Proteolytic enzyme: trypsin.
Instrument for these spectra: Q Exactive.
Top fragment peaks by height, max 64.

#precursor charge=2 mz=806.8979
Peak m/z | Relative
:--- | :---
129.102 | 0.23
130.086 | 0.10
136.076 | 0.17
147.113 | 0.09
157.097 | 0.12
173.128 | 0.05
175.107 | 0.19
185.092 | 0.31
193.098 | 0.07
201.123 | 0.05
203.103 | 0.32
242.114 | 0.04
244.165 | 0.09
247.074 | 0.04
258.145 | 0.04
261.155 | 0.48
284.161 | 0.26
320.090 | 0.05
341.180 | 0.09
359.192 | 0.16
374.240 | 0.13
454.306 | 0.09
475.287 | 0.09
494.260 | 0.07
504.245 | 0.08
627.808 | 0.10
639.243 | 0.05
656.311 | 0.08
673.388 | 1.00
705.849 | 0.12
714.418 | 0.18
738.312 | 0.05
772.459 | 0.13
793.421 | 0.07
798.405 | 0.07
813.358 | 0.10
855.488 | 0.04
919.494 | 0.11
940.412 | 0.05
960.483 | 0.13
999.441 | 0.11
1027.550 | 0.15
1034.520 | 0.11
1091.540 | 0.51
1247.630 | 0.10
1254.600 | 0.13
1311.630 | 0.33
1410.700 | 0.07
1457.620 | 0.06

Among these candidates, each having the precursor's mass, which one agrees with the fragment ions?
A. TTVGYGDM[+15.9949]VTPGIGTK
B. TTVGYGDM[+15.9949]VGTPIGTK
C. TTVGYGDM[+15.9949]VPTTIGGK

Answer: C (TTVGYGDM[+15.9949]VPTTIGGK).

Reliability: confident, 99%
Assignments: y1-H2O 129.102 | y1-NH3 130.086 | imm. Y 136.076 | y1 147.113 | int(VG) 157.097 | int(TV-CO) 173.128 | a2 175.107 | b2-H2O 185.092 | int(TV) 201.123 | b2 203.103 | int(TVG) 258.145 | y3 261.155 | b3-H2O 284.161 | int(GDM[+15.9949]) 320.090 | b4-H2O 341.180 | b4 359.192 | y4 374.240 | y5 475.287 | b5-H2O 504.245 | y12^2 627.808 | y13^2 656.311 | y7 673.388 | y14^2 705.849 | y8 772.459 | y9 919.494 | b9 940.412 | y10 1034.520 | y11 1091.540 | y13-CH4SO 1247.630 | y12 1254.600 | y13 1311.630 | y14 1410.700